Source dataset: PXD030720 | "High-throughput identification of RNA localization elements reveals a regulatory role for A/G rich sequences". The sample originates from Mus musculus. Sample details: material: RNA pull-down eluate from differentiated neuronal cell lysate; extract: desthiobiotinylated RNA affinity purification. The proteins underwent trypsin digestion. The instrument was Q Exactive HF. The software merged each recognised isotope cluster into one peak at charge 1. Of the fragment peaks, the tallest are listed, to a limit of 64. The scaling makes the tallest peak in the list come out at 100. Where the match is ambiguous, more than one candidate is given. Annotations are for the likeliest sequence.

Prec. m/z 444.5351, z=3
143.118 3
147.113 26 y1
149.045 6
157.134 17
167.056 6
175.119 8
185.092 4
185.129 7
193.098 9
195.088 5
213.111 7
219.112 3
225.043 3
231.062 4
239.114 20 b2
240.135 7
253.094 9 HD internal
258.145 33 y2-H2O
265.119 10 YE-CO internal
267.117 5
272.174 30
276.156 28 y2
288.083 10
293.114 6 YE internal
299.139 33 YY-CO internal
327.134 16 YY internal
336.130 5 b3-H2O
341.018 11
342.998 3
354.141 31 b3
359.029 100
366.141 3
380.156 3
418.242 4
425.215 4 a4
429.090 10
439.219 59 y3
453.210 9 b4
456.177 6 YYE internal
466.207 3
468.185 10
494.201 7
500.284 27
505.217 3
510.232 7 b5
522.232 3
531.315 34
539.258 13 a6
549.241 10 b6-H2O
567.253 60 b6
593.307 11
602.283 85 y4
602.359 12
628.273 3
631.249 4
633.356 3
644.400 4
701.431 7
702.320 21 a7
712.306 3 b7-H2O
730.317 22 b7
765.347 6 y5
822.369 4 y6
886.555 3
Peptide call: THDVGGYYYEK
P(correct): 0.99
Theoretical neutral mass: 1330.5830 Da | Precursor error: +0.4 ppm | Explained intensity: 57% | Bond coverage: 9 of 10 | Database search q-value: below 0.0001 | From protein: Microtubule-associated protein 1B (Map1b, P14873) | Residues: 1894-1904